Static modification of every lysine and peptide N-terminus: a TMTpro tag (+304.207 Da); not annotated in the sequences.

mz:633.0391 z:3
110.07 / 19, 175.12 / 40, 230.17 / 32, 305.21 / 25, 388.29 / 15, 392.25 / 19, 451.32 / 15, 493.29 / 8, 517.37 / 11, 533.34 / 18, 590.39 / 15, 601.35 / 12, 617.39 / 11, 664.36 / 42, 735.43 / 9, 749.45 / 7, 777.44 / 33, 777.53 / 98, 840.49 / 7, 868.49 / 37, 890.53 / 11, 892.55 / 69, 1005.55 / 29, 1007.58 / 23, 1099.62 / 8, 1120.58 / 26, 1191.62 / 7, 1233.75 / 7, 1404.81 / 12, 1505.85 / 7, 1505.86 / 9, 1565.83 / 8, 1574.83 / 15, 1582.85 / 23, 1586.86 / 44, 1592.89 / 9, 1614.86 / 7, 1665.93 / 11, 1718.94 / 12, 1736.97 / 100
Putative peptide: STGNLLDDAVKR
Probability correct: 99%
Elemental formula: C69[13C]14H143N19[15N]4O26
Calculated mass: 1896.0926 Da
Mass error: +1.5 ppm
Cleavages seen: 9 of 11
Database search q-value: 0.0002
Species: Mus musculus
Neutral mass: 1896.095 Da
Assignments:
y4+ 777.53
y5+ 892.55
b4+ 664.36
y1+ 175.12
b5+ 777.44
b7+ 1005.55
b8+ 1120.58
whole tag 305.21
y6+ 1007.58
b1+ 392.25
y2-NH3+ 590.39
y10+ 1404.81
b6+ 890.53
y11+ 1505.86
b2+ 493.29
b9+ 1191.62
a5+ 749.45
y8+ 1233.75

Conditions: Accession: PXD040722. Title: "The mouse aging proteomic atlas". Organism of origin: Mus musculus. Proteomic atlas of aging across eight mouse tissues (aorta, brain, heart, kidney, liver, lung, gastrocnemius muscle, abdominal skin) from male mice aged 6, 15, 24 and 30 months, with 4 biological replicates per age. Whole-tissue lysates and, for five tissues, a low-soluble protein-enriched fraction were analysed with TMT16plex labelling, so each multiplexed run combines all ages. Sample details: strain: C57BL/6J; genotype: wild type; mixed in run: ages 6, 15, 24 and 30 months. Digest: trypsin. Mass spectrometer: Orbitrap Fusion Lumos.